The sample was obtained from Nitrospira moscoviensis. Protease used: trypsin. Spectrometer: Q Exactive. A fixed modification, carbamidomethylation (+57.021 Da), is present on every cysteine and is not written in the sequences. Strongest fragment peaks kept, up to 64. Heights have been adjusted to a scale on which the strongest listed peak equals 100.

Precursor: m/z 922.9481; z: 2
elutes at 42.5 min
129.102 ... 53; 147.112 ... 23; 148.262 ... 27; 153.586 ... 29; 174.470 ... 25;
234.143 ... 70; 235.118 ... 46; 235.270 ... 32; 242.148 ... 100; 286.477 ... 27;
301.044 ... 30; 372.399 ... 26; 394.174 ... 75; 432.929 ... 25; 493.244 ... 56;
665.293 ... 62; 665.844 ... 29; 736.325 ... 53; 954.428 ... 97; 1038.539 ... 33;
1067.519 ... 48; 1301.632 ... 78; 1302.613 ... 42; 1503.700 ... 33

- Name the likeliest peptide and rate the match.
  LQTSNPHIFAAGDVCSK (very high)

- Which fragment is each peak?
  - y1-H2O, 129.10
- y1, 147.11
- y2, 234.14
- int PH, 235.12
- b2, 242.15
- y3, 394.17
- y4, 493.24
- y6, 665.29
- y7, 736.33
- y9, 954.43
- b9, 1038.54
- y10, 1067.52
- y12, 1301.63

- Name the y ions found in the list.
  y1, y2, y3, y4, y6, y7, y9, y10 and y12.

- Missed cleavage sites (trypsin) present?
  None.

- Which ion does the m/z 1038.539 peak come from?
  The ion b9 gives the peak at m/z 1038.539; it corresponds to the first 9 residues (LQTSNPHIF), charge 1+.

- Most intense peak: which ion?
  m/z 242.148 represents b2, namely the first 2 residues (LQ), charge 1+.